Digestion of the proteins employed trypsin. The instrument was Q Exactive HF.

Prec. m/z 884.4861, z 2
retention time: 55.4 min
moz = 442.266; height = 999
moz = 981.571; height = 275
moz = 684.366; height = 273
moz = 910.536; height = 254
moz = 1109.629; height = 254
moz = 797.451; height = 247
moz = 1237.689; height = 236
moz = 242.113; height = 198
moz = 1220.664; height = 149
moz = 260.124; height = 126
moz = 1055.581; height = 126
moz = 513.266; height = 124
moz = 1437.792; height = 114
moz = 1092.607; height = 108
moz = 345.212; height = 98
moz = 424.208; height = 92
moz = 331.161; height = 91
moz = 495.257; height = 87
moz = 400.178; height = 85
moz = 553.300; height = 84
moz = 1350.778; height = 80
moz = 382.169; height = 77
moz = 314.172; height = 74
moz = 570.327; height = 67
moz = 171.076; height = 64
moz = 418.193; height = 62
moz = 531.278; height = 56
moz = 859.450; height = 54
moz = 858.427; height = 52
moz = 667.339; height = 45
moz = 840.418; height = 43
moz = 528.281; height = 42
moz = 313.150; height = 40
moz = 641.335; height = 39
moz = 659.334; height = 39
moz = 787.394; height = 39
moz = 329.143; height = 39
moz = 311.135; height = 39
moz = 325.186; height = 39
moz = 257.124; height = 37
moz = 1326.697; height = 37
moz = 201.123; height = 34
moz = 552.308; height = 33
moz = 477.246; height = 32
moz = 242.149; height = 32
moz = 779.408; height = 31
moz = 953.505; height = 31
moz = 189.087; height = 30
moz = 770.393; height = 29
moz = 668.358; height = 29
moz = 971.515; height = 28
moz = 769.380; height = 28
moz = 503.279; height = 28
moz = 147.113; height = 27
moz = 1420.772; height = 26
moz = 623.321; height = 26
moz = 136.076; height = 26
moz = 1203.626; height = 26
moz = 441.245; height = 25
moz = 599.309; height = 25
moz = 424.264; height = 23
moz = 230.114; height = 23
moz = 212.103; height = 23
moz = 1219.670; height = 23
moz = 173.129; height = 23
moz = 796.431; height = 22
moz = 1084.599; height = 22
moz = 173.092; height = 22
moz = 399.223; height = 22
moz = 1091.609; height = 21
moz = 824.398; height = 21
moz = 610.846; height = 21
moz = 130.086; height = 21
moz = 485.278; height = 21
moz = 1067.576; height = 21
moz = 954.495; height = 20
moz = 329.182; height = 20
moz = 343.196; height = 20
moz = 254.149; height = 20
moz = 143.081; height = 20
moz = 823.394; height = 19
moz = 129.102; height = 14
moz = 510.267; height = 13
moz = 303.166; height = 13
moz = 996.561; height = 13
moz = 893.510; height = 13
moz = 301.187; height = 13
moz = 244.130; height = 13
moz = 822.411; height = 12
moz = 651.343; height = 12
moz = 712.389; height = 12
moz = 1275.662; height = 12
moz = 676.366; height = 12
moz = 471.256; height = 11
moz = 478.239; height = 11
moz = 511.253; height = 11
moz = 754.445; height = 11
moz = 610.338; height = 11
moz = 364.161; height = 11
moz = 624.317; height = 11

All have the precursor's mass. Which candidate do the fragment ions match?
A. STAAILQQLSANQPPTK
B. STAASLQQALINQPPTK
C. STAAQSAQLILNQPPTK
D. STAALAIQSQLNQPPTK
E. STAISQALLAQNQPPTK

STAASLQQALINQPPTK, choice B. A count of matched b and y ions gives 11 for A, 23 for B, 15 for C, 13 for D and 12 for E.

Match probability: 0.99
Fragment annotation: 129.102: y_1-H2O, 130.086: y_1-NH3, 143.081: internal AA, 147.113: y_1, 171.076: b_2-H2O, 173.092: internal TA, 173.129: internal SL-CO, 189.087: b_2, 201.123: internal SL, 212.103: internal AAS-H2O, 230.114: internal AAS, 242.113: b_3-H2O, 242.149: internal LQ, 244.130: internal TAA, 257.124: internal QQ, 260.124: b_3, 303.166: a_4, 313.150: b_4-H2O, 329.182: internal SLQ, 331.161: b_4, 343.196: internal AASL, 345.212: y_3, 400.178: b_5-H2O, 418.193: b_5, 441.245: internal LQQA, 442.266: y_4, 503.279: a_6, 513.266: b_6-H2O, 531.278: b_6, 552.308: y_5-H2O, 553.300: y_5-NH3, 570.327: y_5, 610.338: y_11-H2O++, 659.334: b_7, 667.339: y_6-NH3, 684.366: y_6, 769.380: b_8-H2O, 787.394: b_8, 797.451: y_7, 840.418: b_9-H2O, 858.427: b_9, 893.510: y_8-NH3, 910.536: y_8, 953.505: b_10-H2O, 954.495: b_10-NH3, 971.515: b_10, 981.571: y_9, 1067.576: b_11-NH3, 1084.599: b_11, 1092.607: y_10-NH3, 1109.629: y_10, 1219.670: y_11-H2O, 1220.664: y_11-NH3, 1237.689: y_11, 1326.697: b_13, 1350.778: y_12, 1420.772: y_13-NH3, 1437.792: y_13